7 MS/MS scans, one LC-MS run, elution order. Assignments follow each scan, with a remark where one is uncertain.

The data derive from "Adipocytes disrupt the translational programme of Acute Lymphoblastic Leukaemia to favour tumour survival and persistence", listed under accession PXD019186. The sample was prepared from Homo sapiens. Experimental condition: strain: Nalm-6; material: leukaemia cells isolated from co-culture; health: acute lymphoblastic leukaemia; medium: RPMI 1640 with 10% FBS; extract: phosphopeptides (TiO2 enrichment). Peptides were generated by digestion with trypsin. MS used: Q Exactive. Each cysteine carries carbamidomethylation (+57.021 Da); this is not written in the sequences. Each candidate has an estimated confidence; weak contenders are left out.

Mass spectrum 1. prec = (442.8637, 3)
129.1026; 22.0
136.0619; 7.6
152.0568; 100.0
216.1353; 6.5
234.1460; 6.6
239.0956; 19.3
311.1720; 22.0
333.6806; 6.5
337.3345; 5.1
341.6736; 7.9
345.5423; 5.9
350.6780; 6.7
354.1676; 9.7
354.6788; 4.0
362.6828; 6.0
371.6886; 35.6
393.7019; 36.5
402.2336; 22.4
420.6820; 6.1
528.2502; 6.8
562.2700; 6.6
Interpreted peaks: 234.15: y2 +SK, 402.23: y4 +PA, 562.27: y5 +C, 216.14: b2 +SK, 129.10: y1-H2O
Peptide matches: {"SKTPSS(ph)PCPASK": 0.45, "SKT(ph)PSSPCPASK": 0.25, "SKTPS(ph)SPCPASK": 0.15, "something unlisted": 0.15}

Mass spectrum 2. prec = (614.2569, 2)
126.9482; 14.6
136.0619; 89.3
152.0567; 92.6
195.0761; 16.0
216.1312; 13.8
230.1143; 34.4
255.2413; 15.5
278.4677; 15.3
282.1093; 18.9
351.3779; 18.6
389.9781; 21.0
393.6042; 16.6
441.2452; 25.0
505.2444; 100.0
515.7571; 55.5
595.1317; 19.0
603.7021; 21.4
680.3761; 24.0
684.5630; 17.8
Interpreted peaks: 505.24: y5, 230.11: b2 +TQ, 441.25: y5-CH4SO, 680.38: y8-CH4SO
Peptide matches: {"TQSS(ph)PAAPGGM(ox)K": 0.40, "TQS(ph)SPAAPGGM(ox)K": 0.15, "something unlisted": 0.45}

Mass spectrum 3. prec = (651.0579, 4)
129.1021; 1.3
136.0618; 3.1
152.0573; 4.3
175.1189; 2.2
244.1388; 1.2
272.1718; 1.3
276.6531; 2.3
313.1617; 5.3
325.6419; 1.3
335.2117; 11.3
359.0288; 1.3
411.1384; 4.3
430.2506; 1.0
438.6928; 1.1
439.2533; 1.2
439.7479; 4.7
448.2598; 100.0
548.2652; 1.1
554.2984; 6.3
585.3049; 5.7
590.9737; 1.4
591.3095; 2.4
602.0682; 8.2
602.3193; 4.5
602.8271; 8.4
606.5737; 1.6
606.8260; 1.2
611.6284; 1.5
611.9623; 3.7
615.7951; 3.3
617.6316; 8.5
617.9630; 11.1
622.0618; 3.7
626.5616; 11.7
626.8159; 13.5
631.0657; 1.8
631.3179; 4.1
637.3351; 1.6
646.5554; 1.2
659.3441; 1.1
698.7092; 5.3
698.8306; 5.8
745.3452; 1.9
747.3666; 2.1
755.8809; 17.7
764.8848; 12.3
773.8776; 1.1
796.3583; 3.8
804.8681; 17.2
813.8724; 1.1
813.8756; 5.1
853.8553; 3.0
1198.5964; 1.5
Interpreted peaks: 175.12: y1 +R, 335.21: y5++, 448.26: y7++ +PE, 554.30: y9++ +PD, 244.14: b2 +SR, 411.14: b3 +S(ph), 615.80: b10++, 853.86: b14++, 439.25: y7-H2O++, 439.75: y7-NH3++, 637.34: y11-H3PO4++, 313.16: b3-H3PO4, 698.83: b12-H3PO4++, 804.87: b14-H3PO4++, 626.56: precursor-H3PO4++++, 646.56: precursor-H2O++++, 626.82: precursor-H3PO4++++ isotope
Peptide matches: {"SRS(ph)PITTNHRPS(ph)PDPEQRPLR": 0.85, "something unlisted": 0.15}

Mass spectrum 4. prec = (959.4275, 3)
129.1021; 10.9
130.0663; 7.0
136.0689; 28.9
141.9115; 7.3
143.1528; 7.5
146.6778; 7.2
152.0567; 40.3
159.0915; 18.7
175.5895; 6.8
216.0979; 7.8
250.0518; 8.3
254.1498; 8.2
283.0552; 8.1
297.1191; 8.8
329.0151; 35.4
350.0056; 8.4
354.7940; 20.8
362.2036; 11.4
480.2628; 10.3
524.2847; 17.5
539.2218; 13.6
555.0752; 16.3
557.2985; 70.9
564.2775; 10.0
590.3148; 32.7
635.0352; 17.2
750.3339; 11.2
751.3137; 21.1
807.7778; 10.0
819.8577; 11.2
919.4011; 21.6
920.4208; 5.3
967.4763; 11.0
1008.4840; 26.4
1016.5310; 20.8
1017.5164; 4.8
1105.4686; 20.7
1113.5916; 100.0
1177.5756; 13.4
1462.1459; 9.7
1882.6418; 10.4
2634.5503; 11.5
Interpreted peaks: 590.31: y6, 480.26: y10++, 1016.53: y11 +G, 1113.59: y12 +P, 557.30: y12++, 539.22: b5, 919.40: b9, 1105.47: b10 +W, 129.10: y1-H2O, 216.10: internal SQ, 524.28: internal PGPGSK
Peptide matches: {"DASQHPDPAWYQT(ph)WPGPGSKPSASTK": 0.45, "DASQHPDPAWY(ph)QTWPGPGSKPSASTK": 0.40}

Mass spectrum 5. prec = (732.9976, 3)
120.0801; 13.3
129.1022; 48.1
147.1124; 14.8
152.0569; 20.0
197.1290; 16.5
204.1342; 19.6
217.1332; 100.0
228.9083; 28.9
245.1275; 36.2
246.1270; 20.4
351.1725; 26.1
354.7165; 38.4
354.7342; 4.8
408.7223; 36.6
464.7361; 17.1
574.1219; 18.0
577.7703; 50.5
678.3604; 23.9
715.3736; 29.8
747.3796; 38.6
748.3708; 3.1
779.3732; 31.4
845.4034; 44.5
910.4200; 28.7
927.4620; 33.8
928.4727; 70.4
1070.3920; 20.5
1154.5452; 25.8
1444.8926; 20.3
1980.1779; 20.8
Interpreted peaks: 147.11: y1 +K, 204.13: y2 +G, 351.17: y3 +M(ox), 779.37: y7, 910.42: y8 +M, 1154.55: y10 +PF, 577.77: y10++, 678.36: b7, 129.10: y1-H2O, 715.37: y7-CH4SO, 747.38: b8-H3PO4, 120.08: immonium F
Peptide matches: {"LGAHEGLS(ph)PTPFMNSNLM(ox)GK": 0.80, "LGAHEGLSPT(ph)PFMNSNLM(ox)GK": 0.10}

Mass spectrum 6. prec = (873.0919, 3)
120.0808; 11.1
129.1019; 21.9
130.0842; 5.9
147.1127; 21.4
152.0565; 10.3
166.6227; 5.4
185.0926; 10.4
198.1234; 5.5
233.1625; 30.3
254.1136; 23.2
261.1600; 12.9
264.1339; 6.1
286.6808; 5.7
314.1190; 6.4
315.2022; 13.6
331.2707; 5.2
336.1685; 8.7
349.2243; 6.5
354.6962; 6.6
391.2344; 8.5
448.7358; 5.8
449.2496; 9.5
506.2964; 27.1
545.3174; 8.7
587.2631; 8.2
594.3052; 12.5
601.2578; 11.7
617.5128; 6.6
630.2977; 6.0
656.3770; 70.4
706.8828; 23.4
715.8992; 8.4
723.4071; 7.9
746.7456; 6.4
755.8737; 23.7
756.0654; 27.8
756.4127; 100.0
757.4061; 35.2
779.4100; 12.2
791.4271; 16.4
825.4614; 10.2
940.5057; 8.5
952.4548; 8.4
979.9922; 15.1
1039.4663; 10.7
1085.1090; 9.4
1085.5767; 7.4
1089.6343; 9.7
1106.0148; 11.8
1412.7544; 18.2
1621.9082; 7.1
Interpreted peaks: 147.11: y1 +K, 315.20: y3 +PA, 656.38: y6 +PPF, 594.31: y10++, 755.87: y13++ +PPE, 979.99: y17++, 756.07: y20+++ +PPL, 185.09: b2 +SP, 129.10: y1-H2O, 130.08: y1-NH3, 1089.63: y10-H3PO4, 545.32: y10-H3PO4++, 1412.75: y13-H3PO4, 706.88: y13-H3PO4++, 254.11: b3-H3PO4, 448.74: b9-H3PO4++, 336.17: internal PTH, 449.25: internal LPTH, 506.30: internal PPLPT, 120.08: immonium F
Peptide matches: {"SPS(ph)PPLPTHIPPEPPRT(ph)PPFPAK": 0.75, "S(ph)PSPPLPTHIPPEPPRT(ph)PPFPAK": 0.15}

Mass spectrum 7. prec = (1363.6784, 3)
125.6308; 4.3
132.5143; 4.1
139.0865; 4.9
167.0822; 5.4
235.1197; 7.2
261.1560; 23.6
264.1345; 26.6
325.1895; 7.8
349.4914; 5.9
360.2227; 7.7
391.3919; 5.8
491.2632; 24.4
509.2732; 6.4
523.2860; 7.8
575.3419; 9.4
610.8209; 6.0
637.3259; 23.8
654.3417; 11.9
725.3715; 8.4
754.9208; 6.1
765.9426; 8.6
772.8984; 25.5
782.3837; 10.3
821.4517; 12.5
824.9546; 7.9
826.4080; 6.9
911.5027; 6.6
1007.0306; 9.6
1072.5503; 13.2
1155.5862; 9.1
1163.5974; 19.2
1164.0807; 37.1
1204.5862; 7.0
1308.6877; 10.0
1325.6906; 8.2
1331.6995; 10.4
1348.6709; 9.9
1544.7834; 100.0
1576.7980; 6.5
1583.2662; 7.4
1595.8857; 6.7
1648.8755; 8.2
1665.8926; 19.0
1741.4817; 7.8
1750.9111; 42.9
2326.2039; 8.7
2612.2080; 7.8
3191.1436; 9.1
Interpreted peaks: 261.16: y2 +NK, 360.22: y3 +V, 523.29: y4 +Y, 637.33: y5 +N, 821.45: y7 +AI, 1072.55: y9 +NH, 1348.67: y11 +EF, 1544.78: y13 +PV, 772.90: y13++, 2326.20: y20, 1163.60: y20++, 1750.91: y32++, 1325.69: y24-H2O++, 167.08: b2-H3PO4, 264.13: b3-H3PO4, 491.26: b5-H3PO4, 725.37: b7-H3PO4, 826.41: b8-H3PO4, 1665.89: b17-H3PO4, 235.12: internal PH, 325.19: internal PVQ
Peptide matches: {"S(ph)PPVQPHTPVTISLGTAPSLQNNQPVEFNHAINYVNK": 0.80, "SPPVQPHT(ph)PVTISLGTAPSLQNNQPVEFNHAINYVNK": 0.05}